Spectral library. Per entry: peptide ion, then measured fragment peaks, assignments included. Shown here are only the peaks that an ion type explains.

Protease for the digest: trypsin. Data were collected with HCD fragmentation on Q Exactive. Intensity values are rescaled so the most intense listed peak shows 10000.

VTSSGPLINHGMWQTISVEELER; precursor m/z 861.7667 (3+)
159.0915 2128 "immonium W"
173.1289 10000 "a2"
175.1190 4349 "y1"
183.1136 3575 "b2-H2O"
201.1238 8541 "b2"
270.1445 2399 "b3-H2O"
675.3297 3636 "y5"
695.3628 2213 "y11(2+)"
774.3991 3482 "y6"
844.3896 2117 "y7-NH3"
974.5193 4344 "y8"
1075.5653 5956 "y9"
1076.5577 7057 "y18(2+)"
1105.0647 2686 "y19(2+)"
1148.5707 3020 "y20(2+)"
1183.5955 2115 "y21-NH3(2+)"
1192.1025 5720 "y21(2+)"
1203.6141 2543 "y10"
1389.6935 7528 "y11"
1577.7831 2803 "y13"
Chance of being right: 99%

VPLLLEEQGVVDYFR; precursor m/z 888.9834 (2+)
120.0812 3321 "immonium F"
169.1339 4303 "a2"
183.1496 3278 "int PL-CO"
197.1289 9847 "b2"
211.1445 7246 "int PL"
310.2130 6382 "b3"
324.2300 7844 "int PLL"
395.3032 3135 "a4"
423.2974 5243 "b4"
437.3128 2657 "int PLLL"
485.2517 5097 "y3"
600.2798 2412 "y4"
699.3470 2536 "y5"
839.4473 2227 "y14(2+)"
855.4377 6111 "y7"
983.4957 4126 "y8"
1112.5403 5641 "y9"
1241.5822 10000 "y10"
1354.6669 9101 "y11"
1467.7529 4532 "y12"
1580.8335 2616 "y13"
Chance of being right: 99%

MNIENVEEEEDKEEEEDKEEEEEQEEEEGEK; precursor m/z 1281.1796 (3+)
104.0529 1917 "immonium M"
147.1130 1302 "y1"
246.0908 10000 "b2"
333.1780 2414 "y3"
359.1741 3521 "b3"
488.2182 2084 "b4"
591.2638 1850 "y5"
602.2623 1907 "b5"
684.3017 1601 "b6-NH3"
701.3327 2308 "b6"
875.8615 1647 "y14(2+)"
1106.4470 1369 "y9"
1174.9764 1266 "b19(2+)"
1199.4835 1565 "b10-H2O"
1235.4918 1489 "y10"
1255.5144 2036 "y20(2+)"
1275.1689 1743 "precursor-H2O(3+)"
1275.4988 6956 "precursor-NH3(3+)"
1364.5447 1927 "y11"
1433.0586 1379 "b23(2+)"
1442.0798 2111 "y23(2+)"
1493.5698 1614 "y12"
1506.5719 2953 "y24(2+)"
1562.0963 2097 "y25-H2O(2+)"
1571.0908 5098 "y25(2+)"
1620.6211 2400 "y26(2+)"
1622.6146 1503 "y13"
1669.1335 1434 "y27-NH3(2+)"
1677.6395 2794 "y27(2+)"
1742.1581 2311 "y28(2+)"
Chance of being right: 99%